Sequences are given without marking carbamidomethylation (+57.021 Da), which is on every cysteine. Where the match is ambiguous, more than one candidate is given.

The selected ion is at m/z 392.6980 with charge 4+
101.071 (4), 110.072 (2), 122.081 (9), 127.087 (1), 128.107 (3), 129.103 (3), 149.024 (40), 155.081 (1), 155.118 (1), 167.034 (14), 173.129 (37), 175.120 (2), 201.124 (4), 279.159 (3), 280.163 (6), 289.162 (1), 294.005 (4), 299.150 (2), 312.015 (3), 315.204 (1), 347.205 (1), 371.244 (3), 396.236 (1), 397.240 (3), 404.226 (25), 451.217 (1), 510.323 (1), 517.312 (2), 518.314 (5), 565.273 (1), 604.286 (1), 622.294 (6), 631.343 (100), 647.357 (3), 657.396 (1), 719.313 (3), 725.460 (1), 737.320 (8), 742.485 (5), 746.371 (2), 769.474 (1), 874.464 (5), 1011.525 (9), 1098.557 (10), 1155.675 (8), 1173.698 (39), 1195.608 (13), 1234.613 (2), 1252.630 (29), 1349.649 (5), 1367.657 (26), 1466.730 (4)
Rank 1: TVDGPSHKDWRGGR 99%
Modified residues: none; Formula: C66H102N24O21; Precursor error: -1.4 ppm; Intensity explained: 54%; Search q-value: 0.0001; Source protein: Glyceraldehyde-3-phosphate dehydrogenase A (gapA, P0A9B4); Position in protein: 185-198; Observed mass: 1566.763 Da; Order taken from the database: W10-R11
Annotation: imm. H at 110.072, GP-CO internal at 127.087, GP internal at 155.081, a2 at 173.129, y1 at 175.120, b2 at 201.124, y3 at 289.162, PSHKD internal at 565.273, y5 at 631.343, y6 at 746.371, y7 at 874.464, y8 at 1011.525, y9 at 1098.557, y10 at 1195.608, y11-H2O at 1234.613, y11 at 1252.630, y12-H2O at 1349.649, y12 at 1367.657, y13 at 1466.730

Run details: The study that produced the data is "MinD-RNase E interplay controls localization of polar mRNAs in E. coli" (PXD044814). Organism of origin: Escherichia coli. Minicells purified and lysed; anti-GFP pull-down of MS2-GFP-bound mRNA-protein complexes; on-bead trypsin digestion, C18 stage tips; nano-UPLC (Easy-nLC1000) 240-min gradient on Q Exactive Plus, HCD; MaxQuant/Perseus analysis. The digesting enzyme was trypsin. Acquisition instrument: Q Exactive Plus. Where isotope peaks gave a fragment's charge, it was converted to its singly charged m/z.